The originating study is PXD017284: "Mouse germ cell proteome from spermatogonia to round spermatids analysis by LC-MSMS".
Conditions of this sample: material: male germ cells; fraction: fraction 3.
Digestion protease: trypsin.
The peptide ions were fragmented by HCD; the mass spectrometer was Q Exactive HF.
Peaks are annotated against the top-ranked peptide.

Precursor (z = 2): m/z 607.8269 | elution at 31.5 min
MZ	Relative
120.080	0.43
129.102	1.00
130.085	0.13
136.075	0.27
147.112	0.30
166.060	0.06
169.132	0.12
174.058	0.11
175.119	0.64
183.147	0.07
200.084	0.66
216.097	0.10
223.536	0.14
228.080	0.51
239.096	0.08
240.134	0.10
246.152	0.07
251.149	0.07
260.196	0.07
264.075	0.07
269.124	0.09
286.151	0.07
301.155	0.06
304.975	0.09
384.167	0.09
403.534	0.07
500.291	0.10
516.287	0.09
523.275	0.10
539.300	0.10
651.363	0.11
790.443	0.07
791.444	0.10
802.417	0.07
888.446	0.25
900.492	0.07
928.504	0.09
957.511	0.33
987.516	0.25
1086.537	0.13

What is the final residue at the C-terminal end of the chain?
Arginine, written R.

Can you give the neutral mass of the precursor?
1213.639 Da, from (m/z − 1.00728) × 2.

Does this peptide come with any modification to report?
No.

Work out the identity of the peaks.
120.080: imm F | 175.119: y1 | 240.134: b2-H2O | 516.287: y4 | 900.492: y8 | 957.511: y9 | 1086.537: y10

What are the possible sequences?
KEGPVTSPPFR
Reliability: 99%

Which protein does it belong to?
Serine/threonine-protein kinase WNK1 (Wnk1, P83741), residues 1967 to 1977.

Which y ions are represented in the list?
y1, y4, y8, y9 and y10.

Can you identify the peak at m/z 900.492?
m/z 900.492 is due to y8, that is, the last 8 residues (PVTSPPFR), charge 1+.

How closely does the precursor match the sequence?
From the calculated m/z, 607.8300, an error of -5.2 ppm follows.